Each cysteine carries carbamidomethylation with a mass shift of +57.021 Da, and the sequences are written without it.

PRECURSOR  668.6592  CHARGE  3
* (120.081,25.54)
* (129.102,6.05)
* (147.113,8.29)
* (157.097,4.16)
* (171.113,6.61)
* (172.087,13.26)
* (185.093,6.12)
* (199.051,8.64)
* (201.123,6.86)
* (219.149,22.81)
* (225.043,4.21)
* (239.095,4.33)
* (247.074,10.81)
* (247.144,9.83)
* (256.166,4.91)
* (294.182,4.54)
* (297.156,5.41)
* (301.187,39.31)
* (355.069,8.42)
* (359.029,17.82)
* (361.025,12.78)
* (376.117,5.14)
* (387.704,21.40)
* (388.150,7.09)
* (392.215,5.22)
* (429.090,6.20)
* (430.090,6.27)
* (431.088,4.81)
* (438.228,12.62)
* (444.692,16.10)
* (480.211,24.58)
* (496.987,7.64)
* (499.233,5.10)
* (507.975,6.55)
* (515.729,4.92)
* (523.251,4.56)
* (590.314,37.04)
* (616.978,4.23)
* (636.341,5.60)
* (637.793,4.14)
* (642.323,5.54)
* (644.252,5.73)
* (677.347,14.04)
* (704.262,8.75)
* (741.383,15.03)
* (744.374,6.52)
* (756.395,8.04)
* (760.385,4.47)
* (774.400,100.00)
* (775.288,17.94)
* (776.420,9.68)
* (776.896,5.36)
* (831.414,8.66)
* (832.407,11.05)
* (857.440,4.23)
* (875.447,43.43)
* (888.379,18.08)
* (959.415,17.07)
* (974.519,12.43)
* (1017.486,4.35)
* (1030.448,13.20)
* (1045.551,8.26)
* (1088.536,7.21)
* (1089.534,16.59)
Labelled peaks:
  147.113 y1+
  392.215 y4+
  590.314 y6+
  677.347 y7+
  774.400 y8+
  387.704 y8++
  875.447 y9+
  438.228 y9++
  974.519 y10+
  1045.551 y11+
  247.074 b2+
  376.117 b3+
  704.262 b6+
  775.288 b7+
  888.379 b8+
  959.415 b9+
  1030.448 b10+
  129.102 y1-H2O+
  756.395 y8-H2O+
  857.440 y9-H2O+
  157.097 int(PS-CO)
  171.113 int(AV)
  185.093 int(PS)
  201.123 int(VT)
  256.166 int(AAL)
Proposed sequence: MDQ(deam)EQAALAAVTPSPTSASK [high] / MDQEQ(deam)AALAAVTPSPTSASK [very low]
Mods: deamidation on Q3
Elemental formula: C83H138N22O33S
Precursor mass error: +2.0 ppm
Matched intensity: 51%
Backbone bonds with an ion: 13 of 19
Taxon: Homo sapiens
Residues whose order the peaks leave open: M1-D2, E4-A6, P15-T16, S17-S19

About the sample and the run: organism=Homo sapiens. Enzymatic digestion was performed using trypsin. How were the ions fragmented? By HCD.